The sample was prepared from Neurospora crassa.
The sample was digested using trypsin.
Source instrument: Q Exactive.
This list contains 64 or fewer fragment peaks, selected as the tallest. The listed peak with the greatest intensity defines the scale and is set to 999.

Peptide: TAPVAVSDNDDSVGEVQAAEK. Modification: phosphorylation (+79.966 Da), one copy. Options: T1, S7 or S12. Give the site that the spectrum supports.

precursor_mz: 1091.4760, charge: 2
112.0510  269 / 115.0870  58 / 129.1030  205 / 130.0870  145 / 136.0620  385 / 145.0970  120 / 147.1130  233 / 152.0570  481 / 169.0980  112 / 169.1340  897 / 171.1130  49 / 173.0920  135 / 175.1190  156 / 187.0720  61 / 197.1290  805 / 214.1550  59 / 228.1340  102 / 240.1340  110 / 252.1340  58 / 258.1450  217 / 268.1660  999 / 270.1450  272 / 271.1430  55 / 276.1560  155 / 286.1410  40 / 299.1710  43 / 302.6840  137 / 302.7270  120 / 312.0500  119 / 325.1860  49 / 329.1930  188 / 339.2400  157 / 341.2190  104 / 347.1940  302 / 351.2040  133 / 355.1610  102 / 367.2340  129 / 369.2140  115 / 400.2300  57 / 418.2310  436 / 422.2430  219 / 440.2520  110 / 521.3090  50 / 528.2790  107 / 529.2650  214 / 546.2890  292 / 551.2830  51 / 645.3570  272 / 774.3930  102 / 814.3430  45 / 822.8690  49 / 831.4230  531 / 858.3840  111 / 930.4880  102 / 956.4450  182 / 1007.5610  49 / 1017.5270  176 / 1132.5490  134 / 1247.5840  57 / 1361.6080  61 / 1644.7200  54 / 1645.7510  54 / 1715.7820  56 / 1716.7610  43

It is on S7, making the peptide TAPVAVS[Phospho]DNDDSVGEVQAAEK. ion(s): y10 at 1017.5270, y11 at 1132.5490 and y13 at 1361.6080 | fits: S7 | does not fit: S12. With the modification on S7 there is a fit to b2 at 173.0920, b3 at 270.1450 and b4 at 369.2140; with it on T1 there is not.

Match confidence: 99%
Labelled peaks:
- y1, 147.1130
- y2, 276.1560
- y3, 347.1940
- y4, 418.2310
- y5, 546.2890
- y6, 645.3570
- y7, 774.3930
- y8, 831.4230
- y9, 930.4880
- y10, 1017.5270
- y11, 1132.5490
- y12, 1247.5840
- y13, 1361.6080
- b2, 173.0920
- b3, 270.1450
- b4, 369.2140
- b5, 440.2520
- y1-18, 129.1030
- y1-17, 130.0870
- y2-18, 258.1450
- y5-18, 528.2790
- y5-17, 529.2650
- y16-98, 1644.7200
- y16-98(2+), 822.8690
- y17-98, 1715.7820
- y17-98(2+), 858.3840
- y19-98(2+), 956.4450
- b3-18, 252.1340
- b4-18, 351.2040
- b5-18, 422.2430
- b6-18, 521.3090
- a2, 145.0970
- a4, 341.2190
- int. AP, 169.0980
- int. PV-28, 169.1340
- int. VA, 171.1130
- int. GE, 187.0720
- int. PV, 197.1290
- int. VQ, 228.1340
- int. APV, 268.1660
- int. QAA, 271.1430
- int. VGE, 286.1410
- int. VQA, 299.1710
- int. PVAV, 367.2340